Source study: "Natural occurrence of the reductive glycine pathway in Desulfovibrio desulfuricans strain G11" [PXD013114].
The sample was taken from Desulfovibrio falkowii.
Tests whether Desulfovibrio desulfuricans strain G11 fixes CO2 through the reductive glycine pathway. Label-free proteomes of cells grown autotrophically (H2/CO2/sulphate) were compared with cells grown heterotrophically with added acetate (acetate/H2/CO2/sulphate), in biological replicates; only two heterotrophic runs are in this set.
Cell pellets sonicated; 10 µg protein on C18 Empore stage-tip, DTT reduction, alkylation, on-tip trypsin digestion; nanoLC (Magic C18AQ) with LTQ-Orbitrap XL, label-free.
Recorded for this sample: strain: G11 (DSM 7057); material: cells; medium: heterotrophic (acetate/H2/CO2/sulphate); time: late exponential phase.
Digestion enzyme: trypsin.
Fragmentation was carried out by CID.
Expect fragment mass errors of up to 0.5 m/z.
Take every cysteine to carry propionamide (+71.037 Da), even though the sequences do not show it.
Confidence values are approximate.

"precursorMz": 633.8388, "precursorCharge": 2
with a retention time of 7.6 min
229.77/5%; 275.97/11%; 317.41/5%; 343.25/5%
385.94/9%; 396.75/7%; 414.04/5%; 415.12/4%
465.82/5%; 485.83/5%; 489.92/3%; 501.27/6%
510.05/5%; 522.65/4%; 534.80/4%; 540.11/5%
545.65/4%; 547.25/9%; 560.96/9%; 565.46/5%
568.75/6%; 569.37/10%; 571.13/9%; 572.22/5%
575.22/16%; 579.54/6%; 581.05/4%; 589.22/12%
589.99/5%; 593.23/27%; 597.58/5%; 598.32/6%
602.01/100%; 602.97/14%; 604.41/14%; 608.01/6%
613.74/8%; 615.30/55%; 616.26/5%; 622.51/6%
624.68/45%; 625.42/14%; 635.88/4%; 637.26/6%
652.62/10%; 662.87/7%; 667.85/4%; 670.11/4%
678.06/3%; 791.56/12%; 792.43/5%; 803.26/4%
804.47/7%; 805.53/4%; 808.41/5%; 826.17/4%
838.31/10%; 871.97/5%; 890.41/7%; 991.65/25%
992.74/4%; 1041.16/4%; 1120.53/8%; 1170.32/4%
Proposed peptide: M[+15.9949]KSLKGTQTEK
Est. probability: 0.99
PTMs: oxidation on M1
Chemical formula: C52H95N15O19S
Error: -1.5 ppm
Bonds covered: 4 of 10
Protein match: Rubrerythrin family protein (Defa_19030, A0ABQ0E9H8)
Protein's organism: Desulfovibrio falkowii
Identified fragments:
- b2 or y2, 275.97
- y5-NH3, 589.22
- b5, 604.41
- precursor-H2O++, 624.68
- y7, 791.56
- y7 isotope, 792.43
- b8, 890.41
- y9 or b9, 991.65
- b10, 1120.53